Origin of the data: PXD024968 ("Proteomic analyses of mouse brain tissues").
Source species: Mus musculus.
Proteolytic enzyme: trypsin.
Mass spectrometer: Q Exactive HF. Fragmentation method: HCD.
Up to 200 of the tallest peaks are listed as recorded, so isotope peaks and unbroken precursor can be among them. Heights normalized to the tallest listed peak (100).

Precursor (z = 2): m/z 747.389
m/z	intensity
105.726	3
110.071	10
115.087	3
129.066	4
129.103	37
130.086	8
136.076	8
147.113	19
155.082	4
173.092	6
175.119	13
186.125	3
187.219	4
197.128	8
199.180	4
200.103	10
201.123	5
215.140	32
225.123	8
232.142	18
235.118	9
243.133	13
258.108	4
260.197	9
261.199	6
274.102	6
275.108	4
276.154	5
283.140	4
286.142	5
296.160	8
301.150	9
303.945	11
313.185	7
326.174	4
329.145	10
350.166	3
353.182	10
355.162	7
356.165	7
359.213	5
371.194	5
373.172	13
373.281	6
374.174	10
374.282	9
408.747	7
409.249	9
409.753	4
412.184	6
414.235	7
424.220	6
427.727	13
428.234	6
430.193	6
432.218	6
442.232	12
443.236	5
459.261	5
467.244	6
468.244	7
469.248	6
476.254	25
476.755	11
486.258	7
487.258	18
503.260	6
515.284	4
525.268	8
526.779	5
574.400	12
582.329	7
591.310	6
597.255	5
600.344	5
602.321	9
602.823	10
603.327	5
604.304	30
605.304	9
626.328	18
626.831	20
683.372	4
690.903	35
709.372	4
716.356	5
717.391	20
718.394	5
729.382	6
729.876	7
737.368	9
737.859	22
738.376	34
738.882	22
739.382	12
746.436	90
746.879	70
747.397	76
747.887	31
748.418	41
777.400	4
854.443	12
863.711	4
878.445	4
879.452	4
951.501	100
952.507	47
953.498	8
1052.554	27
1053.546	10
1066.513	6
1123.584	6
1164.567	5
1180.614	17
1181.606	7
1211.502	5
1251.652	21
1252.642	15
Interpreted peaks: 175.119: y1; 232.142: y2; 432.218: y4; 503.260: y5; 604.304: y6; 717.391: y7; 854.443: y8; 427.727: y8(2+); 951.501: y9; 476.254: y9(2+); 1052.554: y10; 526.779: y10(2+); 1123.584: y11; 1180.614: y12; 1251.652: y13; 626.328: y13(2+); 243.133: b2; 371.194: b4; 442.232: b5; 777.400: b8; 467.244: y9-H2O(2+); 225.123: b2-H2O; 296.160: b3-H2O; 353.182: b4-H2O; 424.220: b5-H2O; 525.268: b6-H2O; 487.258: b10-H2O(2+); 215.140: a2; 414.235: a5; 738.376: parent-H2O(2+); 129.066: int(AG); 155.082: int(AT-H2O); 173.092: int(AT); 200.103: int(AGA); 235.118: int(PH); 258.108: int(AEG); 301.150: int(AGAT); 313.185: int(IAGA); 329.145: int(AAEG); 373.172: int(TAAE); 110.071: immonium H; 443.236: b5 13C; 476.755: y9(2+) 13C; 605.304: y6 13C; 626.831: y13(2+) 13C; 718.394: y7 13C; 738.882: parent-H2O(2+) 13C; 739.382: parent-H2O(2+) 13C2; 952.507: y9 13C
Possible identities: {"EIAGATPHITAAEGR": "99%"}
Molecular formula: C63H104N20O22; Backbone bonds with an ion: 12 of 14; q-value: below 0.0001; Protein: MICOS complex subunit Mic60 (Immt, Q8CAQ8); Location: 315-329; Taxon: Mus musculus; Measured neutral mass: 1492.763 Da; Residues the ladder does not order: E1-I2, A12-E13